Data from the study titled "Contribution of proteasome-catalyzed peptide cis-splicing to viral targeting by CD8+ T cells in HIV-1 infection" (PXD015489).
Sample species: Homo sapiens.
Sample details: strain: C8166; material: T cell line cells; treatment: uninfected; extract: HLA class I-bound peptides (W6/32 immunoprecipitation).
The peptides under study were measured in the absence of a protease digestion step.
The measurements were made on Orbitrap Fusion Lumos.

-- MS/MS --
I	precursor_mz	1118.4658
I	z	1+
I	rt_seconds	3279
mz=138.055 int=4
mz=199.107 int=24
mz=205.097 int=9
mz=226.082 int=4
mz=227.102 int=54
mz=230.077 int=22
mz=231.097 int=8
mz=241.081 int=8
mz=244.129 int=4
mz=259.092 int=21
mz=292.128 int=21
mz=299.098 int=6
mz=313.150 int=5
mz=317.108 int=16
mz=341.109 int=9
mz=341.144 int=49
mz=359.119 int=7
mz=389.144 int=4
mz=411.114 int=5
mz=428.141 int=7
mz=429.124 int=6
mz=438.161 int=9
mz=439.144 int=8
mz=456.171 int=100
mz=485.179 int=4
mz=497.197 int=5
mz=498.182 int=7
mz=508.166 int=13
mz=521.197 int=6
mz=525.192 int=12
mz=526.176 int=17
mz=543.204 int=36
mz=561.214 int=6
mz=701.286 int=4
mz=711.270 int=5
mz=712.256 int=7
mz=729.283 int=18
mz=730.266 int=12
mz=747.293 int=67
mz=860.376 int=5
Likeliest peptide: EEIPENDSW
Conf.: 0.99
Molecular formula: C48H67N11O20 | Calculated mass: 1117.4564 Da | Mass error: +1.9 ppm | Cleavages seen: 5 of 8 | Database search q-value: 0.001 | Protein: GDP-fucose protein O-fucosyltransferase 4 (FUT11, Q495W5) | Protein positions: 438-446 | Species: Homo sapiens | Neutral mass: 1117.459 Da | Order taken from the database: P4-E5, N6-D7
Identified fragments: 205.097 (y1); 292.128 (y2); 521.197 (y4); 747.293 (y6); 860.376 (y7); 259.092 (b2); 389.144 (y3-H2O); 729.283 (y6-H2O); 730.266 (y6-NH3); 231.097 (a2); 299.098 (internal NDS-H2O); 317.108 (internal NDS); 341.109 (internal END-H2O); 341.144 (internal PEN); 359.119 (internal END); 456.171 (internal PEND); 543.204 (internal PENDS)